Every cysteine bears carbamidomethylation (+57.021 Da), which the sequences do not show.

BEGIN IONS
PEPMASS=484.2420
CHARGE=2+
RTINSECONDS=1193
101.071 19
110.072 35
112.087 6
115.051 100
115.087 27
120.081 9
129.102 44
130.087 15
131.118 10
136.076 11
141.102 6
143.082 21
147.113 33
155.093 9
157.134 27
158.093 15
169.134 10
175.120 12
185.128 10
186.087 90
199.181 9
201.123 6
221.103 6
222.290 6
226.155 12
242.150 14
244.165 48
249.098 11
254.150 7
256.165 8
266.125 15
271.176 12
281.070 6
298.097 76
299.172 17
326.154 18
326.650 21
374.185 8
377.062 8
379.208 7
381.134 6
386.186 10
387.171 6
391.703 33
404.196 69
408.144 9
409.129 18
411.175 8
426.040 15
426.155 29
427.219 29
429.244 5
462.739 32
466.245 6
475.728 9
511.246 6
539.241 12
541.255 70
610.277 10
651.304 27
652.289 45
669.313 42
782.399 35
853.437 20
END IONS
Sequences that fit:
1) (+43.01)-AALQHCPK, very strong, 99%
Modifications: carbamylation on the N-terminus
Precursor mass error: -1.1 ppm
Matched intensity: 74%
From protein: Alanine--glyoxylate aminotransferase (AGXT, P21549)
Residues: 382-389
Neutral mass: 966.469 Da
Peak labels: 101.071 = imm(Q) | 110.072 = imm(H) | 115.051 = b1 | 129.102 = y1-H2O | 130.087 = y1-NH3 | 147.113 = y1 | 157.134 = int(AL-CO) | 158.093 = a2 | 185.128 = int(AL) | 186.087 = b2 | 226.155 = y2-H2O | 242.150 = int(LQ) | 244.165 = y2 | 266.125 = int(QH) | 271.176 = a3 | 298.097 = int(HC) | 299.172 = b3 | 326.650 = y5-NH3^2 | 379.208 = int(LQH) | 386.186 = y3-H2O | 387.171 = y3-NH3 | 391.703 = y6^2 | 404.196 = y3 | 426.155 = int(QHC) | 427.219 = y7^2 | 475.728 = parent-NH3^2 | 539.241 = int(LQHC) | 541.255 = y4 | 652.289 = y5-NH3 | 669.313 = y5 | 782.399 = y6 | 853.437 = y7

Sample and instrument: Derived from Homo sapiens. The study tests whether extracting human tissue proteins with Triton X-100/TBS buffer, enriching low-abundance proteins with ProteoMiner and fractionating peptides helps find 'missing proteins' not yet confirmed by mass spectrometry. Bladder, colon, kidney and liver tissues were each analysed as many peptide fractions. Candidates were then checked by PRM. Sample details: material: liver tissue; method: LC-MS/MS, Q Exactive HF. Digestion was done with trypsin. Fragmentation | HCD.